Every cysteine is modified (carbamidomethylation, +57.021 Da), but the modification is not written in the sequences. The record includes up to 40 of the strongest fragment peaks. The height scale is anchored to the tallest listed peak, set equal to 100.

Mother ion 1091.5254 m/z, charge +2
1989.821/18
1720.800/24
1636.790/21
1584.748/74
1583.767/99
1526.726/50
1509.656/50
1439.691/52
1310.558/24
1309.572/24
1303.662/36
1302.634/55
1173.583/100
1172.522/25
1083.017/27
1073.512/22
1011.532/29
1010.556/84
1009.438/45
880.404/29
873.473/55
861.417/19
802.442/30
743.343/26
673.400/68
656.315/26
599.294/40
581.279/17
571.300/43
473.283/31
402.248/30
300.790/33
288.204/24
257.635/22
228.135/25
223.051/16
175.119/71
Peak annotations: 175.119 (y1+ +R), 288.204 (y2+ +I), 402.248 (y3+ +N), 473.283 (y4+ +A), 673.400 (y6+ +SI), 802.442 (y7+ +E), 873.473 (y8+ +A), 1010.556 (y9+ +H), 1173.583 (y10+ +Y), 1302.634 (y11+ +E), 1439.691 (y12+ +H), 1526.726 (y13+ +S), 1583.767 (y14+ +G), 1720.800 (y15+ +H), 228.135 (b2+ +LN), 599.294 (b5+ +FSH), 656.315 (b6+ +G), 743.343 (b7+ +S), 880.404 (b8+ +H), 1009.438 (b9+ +E), 1172.522 (b10+ +Y), 1309.572 (b11+ +H), 1509.656 (b13+ +AE), 581.279 (b5-H2O+), 571.300 (a5+), 1083.017 (parent-NH3++)
Hits:
1) LNFSHGSHEYHAESIANIR	near certain, 99%
Modified residues: none
Molecular formula: C95H140N30O30
Calculated mass: 2181.0352 Da
Share of listed intensity explained: 78%
Cleavages seen: 15 of 18
Neutral mass: 2181.036 Da
Order taken from the database: L1-N2, F3-S4, S14-I15

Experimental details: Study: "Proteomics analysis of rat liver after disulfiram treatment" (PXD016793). Species of origin: Rattus norvegicus. Sample conditions: strain: Sprague-Dawley; material: liver; treatment: none (standard diet alone); dose: 0 mg/kg body weight; medium: standard diet; time: 12 weeks. Proteins were digested with trypsin. Peptides were fragmented with HCD and the spectra were recorded on Q Exactive.